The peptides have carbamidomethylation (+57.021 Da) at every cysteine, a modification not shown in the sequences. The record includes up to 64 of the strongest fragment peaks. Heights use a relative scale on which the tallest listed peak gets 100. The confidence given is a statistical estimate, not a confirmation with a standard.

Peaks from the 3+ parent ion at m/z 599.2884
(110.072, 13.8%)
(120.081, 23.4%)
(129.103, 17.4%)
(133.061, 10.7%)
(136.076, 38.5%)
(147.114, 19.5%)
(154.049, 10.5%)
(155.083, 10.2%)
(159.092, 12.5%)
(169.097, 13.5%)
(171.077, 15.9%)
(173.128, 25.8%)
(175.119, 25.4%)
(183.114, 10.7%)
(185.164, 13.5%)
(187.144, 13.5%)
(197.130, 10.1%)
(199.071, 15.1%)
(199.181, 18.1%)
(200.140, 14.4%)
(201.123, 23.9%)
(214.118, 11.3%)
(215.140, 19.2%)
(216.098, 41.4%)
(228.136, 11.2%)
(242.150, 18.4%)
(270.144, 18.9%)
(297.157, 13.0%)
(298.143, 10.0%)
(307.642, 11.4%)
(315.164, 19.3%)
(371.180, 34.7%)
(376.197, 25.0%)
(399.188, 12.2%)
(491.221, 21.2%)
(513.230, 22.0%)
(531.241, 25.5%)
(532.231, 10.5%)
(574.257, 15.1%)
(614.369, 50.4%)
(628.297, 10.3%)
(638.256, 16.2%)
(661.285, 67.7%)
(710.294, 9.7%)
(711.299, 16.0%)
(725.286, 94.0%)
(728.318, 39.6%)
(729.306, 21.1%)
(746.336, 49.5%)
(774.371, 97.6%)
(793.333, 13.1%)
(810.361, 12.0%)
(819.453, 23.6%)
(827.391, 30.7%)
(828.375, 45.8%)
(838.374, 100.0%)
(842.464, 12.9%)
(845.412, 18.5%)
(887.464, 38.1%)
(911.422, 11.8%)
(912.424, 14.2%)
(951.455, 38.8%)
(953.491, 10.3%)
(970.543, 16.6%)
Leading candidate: QSVTDTNVILSM(ox)DNSR
Probability correct: 99%
Could also be: none found
Molecular formula: C71H122N22O30S | Calculated monoisotopic mass: 1794.8418 Da | Mass error: +0.9 ppm | Explained intensity: 57% | Backbone bonds with an ion: 11 of 15 | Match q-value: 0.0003 | From protein: Keratin, type II cytoskeletal 2 epidermal (KRT2, P35908) | Position in protein: 326-341 | Species: Homo sapiens | Precursor neutral mass: 1794.843 Da | Order taken from the database: Q1-S2, T4-D5, T6-N7, N14-S15
What each peak is:
175.12 → y1
376.20 → y3
491.22 → y4
638.26 → y5
725.29 → y6
838.37 → y7
951.46 → y8
216.10 → b2
315.16 → b3
531.24 → b5
746.34 → b7
574.26 → y5-CH4SO
774.37 → y7-CH4SO
887.46 → y8-CH4SO
199.07 → b2-NH3
297.16 → b3-H2O
298.14 → b3-NH3
399.19 → b4-NH3
513.23 → b5-H2O
728.32 → b7-H2O
729.31 → b7-NH3
827.39 → b8-H2O
828.38 → b8-NH3
173.13 → internal VT-CO
183.11 → internal VT-H2O
201.12 → internal VT
214.12 → internal NV

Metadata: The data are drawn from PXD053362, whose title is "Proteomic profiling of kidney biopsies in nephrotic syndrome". The sample originates from Homo sapiens. Sample details: material: laser-microdissected kidney biopsy tissue (FFPE); clinical group: idiopathic nephrotic syndrome. Peptides were produced with trypsin as the protease. Acquisition: HCD on Orbitrap Exploris 480.